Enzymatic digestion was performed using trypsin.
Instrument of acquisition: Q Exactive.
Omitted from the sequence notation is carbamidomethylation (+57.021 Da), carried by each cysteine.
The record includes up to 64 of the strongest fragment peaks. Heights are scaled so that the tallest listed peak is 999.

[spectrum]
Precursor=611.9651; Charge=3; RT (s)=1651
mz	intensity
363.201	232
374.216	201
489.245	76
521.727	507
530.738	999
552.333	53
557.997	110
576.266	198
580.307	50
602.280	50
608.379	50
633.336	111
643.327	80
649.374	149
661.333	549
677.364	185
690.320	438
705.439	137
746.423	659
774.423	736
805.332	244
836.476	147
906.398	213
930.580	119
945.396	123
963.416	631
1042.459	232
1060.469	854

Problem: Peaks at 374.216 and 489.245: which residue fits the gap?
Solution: Subtraction gives 115.029, which matches the residue mass of aspartate (D) (115.027).

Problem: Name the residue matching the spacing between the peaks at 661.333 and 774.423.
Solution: A gap of 113.090 fits leucine or isoleucine (L/I), residue mass 113.084.

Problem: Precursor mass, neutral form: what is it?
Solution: A neutral mass of 1832.873 Da follows from (m/z − 1.00728) × 3.

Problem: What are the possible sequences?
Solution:
#1 PPPAPSGGLPGTDNSDQAR, 0.99

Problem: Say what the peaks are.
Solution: 374.22: y3 | 489.25: y4 | 690.32: y6 | 906.40: y8 | 963.42: y9 | 1060.47: y10 | 530.74: y10^2 | 363.20: b4 | 661.33: b8 | 774.42: b9 | 945.40: y9-18 | 1042.46: y10-18 | 521.73: y10-18^2 | 643.33: b8-18 | 633.34: a8 | 746.42: a9

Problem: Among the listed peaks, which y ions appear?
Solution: y3, y4, y6, y8, y9 and y10.

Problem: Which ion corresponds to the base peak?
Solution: Identity of m/z 530.738: y10^2 - the last 10 residues (PGTDNSDQAR), charge 2+.

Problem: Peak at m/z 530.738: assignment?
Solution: Ion: y10^2. m/z: 530.738. Corresponds to the last 10 residues (PGTDNSDQAR), charge 2+.

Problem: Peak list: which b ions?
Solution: b4, b8 and b9.